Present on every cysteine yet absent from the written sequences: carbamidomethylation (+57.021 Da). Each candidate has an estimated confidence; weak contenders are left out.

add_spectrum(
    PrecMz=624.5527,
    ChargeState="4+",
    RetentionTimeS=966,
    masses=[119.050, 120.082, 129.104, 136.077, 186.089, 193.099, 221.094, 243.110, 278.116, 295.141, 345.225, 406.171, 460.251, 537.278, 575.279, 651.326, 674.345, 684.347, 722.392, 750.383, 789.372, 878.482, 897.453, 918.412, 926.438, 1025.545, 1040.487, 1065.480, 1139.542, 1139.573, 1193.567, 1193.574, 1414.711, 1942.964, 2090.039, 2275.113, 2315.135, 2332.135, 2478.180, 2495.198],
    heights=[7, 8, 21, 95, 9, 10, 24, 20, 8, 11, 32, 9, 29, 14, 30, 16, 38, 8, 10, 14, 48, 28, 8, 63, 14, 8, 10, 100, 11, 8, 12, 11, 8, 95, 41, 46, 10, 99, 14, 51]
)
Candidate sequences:
1. YGGQFPARPDNVKFEDVDDVAR, very strong, 99%
Error: -2.4 ppm; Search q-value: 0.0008
Fragment ions:
- 120.082: Imm-F
- 136.077: Imm-Y
- 186.089: GQ internal
- 193.099: a2
- 221.094: b2
- 243.110: GGQ internal
- 278.116: b3
- 345.225: y3
- 406.171: b4
- 460.251: y4
- 537.278: PARPD internal
- 575.279: y5
- 674.345: y6
- 789.372: y7
- 918.412: y8
- 1065.480: y9
- 1193.574: y10
- 1942.964: y17
- 2090.039: y18
- 2275.113: y20
- 2315.135: y21-NH3
- 2332.135: y21
- 2495.198: precursor

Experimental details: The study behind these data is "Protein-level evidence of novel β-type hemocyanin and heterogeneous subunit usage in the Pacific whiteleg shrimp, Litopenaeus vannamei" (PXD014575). The sample material stems from Penaeus vannamei. Experimental condition: material: hemolymph. Protease used: trypsin. Instrument of acquisition: TripleTOF 5600.